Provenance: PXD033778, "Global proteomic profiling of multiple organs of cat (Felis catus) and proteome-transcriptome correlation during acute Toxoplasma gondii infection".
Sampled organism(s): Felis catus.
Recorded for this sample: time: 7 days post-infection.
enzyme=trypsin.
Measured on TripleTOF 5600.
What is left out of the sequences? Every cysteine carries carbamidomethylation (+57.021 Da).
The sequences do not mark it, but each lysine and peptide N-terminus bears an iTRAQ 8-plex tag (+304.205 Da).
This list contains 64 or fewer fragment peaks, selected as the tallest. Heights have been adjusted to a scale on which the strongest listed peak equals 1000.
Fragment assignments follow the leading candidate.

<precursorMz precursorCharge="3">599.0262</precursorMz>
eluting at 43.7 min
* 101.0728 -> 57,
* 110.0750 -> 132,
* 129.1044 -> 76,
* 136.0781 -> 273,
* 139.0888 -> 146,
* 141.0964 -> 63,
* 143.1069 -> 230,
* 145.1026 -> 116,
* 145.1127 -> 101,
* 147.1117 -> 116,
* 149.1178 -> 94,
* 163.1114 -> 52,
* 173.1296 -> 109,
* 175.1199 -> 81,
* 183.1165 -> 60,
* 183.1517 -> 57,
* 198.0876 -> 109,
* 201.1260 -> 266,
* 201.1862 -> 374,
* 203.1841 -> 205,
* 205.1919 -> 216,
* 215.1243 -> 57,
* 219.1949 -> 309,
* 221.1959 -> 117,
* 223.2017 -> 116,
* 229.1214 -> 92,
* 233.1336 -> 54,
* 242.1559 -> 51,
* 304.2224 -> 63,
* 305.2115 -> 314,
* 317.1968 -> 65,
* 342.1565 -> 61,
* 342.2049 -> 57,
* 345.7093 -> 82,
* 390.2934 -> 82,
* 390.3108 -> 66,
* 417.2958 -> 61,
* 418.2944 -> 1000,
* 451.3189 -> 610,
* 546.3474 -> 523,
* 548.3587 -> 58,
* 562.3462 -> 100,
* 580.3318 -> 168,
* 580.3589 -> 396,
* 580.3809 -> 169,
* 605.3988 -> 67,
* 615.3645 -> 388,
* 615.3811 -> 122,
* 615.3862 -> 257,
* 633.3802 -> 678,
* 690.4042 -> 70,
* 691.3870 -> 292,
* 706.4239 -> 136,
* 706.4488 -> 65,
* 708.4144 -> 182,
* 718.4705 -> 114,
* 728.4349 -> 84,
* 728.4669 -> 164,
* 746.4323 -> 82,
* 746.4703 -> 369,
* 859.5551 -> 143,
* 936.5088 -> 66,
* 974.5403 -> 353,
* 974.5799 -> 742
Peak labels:
451.3189  y1 +K
580.3589  y2 +E
708.4144  y3 +Q
418.2944  b1 +I
546.3474  b2 +Q
633.3802  b3 +S
746.4703  b4 +L
859.5551  b5 +L
974.5799  b6 +D
562.3462  y2-H2O
690.4042  y3-H2O
691.3870  y3-NH3
345.7093  y3-H2O^2+
615.3811  b3-H2O
728.4669  b4-H2O
605.3988  a3
718.4705  a4
305.2115  tag ion
Best candidate: IQSLLDIQEK
Reliability: 0.99
Monoisotopic mass: 1794.0712 Da | Precursor error: -8.0 ppm | Share of listed intensity explained: 50% | Protein match: Ubiquitin carboxyl-terminal hydrolase 7 (USP7, A0ABI7WNU8) | Protein positions: 1029-1038 | Organism: Felis catus | Measured neutral mass: 1794.057 Da | Residues the ladder does not order: none